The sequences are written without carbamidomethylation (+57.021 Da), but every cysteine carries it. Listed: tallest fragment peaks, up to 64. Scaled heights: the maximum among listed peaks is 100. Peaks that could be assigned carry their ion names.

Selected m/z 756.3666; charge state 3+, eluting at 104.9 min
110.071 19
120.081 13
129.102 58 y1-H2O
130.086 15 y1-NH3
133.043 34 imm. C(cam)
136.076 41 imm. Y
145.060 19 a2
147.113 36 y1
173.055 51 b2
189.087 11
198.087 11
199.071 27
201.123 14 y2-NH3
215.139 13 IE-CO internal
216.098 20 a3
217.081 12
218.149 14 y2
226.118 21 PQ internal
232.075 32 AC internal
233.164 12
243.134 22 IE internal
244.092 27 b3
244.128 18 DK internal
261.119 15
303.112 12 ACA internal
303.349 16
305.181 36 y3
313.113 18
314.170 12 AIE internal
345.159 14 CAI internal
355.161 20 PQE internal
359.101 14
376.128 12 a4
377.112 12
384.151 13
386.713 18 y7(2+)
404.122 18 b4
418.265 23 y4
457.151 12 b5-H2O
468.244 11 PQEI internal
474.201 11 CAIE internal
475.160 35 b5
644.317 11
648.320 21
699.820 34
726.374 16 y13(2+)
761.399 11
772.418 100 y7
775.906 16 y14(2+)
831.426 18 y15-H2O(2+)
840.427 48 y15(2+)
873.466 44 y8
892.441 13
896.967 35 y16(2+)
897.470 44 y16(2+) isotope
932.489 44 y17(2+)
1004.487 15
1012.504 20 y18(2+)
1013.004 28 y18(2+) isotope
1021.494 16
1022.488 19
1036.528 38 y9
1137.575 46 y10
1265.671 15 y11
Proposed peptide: N(deam)GACAIEVADKTYTPQEISAK (98%)
Modifications: deamidation on N1
Calculated mass: 2266.0787 Da
Error: -0.3 ppm
Share of listed intensity explained: 78%
Backbone bonds with an ion: 16 of 20
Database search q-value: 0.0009
Observed mass: 2266.078 Da

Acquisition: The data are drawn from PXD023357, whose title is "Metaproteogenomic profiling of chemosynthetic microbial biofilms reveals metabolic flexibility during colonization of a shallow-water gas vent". Sample details: organism: microbial mat metagenome (Epsilon- and Gammaproteobacteria); material: filamentous microbial biofilm; setting: shallow-water marine gas vent, about 3 m depth; extract: total protein, Laemmli buffer and urea, in-gel trypsin digest; method: label-free nanoLC-MS/MS, C18, Q Exactive HF, data-dependent acquisition. Proteolytic enzyme: trypsin.